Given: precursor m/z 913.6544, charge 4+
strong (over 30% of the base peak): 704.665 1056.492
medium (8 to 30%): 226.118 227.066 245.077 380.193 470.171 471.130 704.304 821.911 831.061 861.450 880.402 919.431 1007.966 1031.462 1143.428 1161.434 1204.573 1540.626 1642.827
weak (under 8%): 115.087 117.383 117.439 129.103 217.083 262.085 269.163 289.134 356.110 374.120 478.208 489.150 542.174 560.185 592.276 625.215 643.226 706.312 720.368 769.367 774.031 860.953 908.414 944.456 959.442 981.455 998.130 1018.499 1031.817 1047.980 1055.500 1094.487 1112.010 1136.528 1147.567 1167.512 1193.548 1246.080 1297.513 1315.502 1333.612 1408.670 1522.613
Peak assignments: 478.208 [y4+]; 704.304 [y6+]; 919.431 [y8+]; 1018.499 [y9+]; 1204.573 [y11+]; 1333.612 [y12+]; 1642.827 [y15+]; 821.911 [y15++]; 959.442 [y17++]; 1007.966 [y18++]; 1056.492 [y19++]; 704.665 [y19+++]; 1246.080 [y23++]; 831.061 [y23+++]; 944.456 [y26+++]; 1136.528 [y31+++]; 245.077 [b2+]; 374.120 [b3+]; 489.150 [b4+]; 560.185 [b5+]; 1161.434 [b10+]; 1315.502 [b12+]; 1540.626 [b14+]; 129.103 [y1-H2O+]; 1047.980 [y19-NH3++]; 1112.010 [y20-NH3++]; 227.066 [b2-H2O+]; 356.110 [b3-H2O+]; 471.130 [b4-H2O+]; 542.174 [b5-H2O+]; 643.226 [b6-H2O+]; 1143.428 [b10-H2O+]; 1297.513 [b12-H2O+]; 1522.613 [b14-H2O+]; 217.083 [a2+]; 226.118 [internal PQ]; 262.085 [internal TC[+57.0215]]; 289.134 [internal C[+57.0215]K]; 380.193 [internal PGPQ]; 470.171 [internal PPC[+57.0215]D]; 592.276 [internal PDPGPQ]
Shortlist:
* EDEDATC[+57.0215]KPDPGPQPPC[+57.0215]DPVLEGEVSKPENC[+57.0215]GK	99%
Modifications: carbamidomethylation on C7, carbamidomethylation on C17 and carbamidomethylation on C31 | Calculated monoisotopic mass: 3650.5811 Da | Explained intensity: 79% | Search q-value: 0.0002 | Observed mass: 3650.588 Da

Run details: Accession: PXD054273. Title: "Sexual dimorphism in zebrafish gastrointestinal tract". The sample originates from Danio rerio. Sample details: material: gastrointestinal tract. Protein cleavage by trypsin. Instrument: Q Exactive HF, HCD.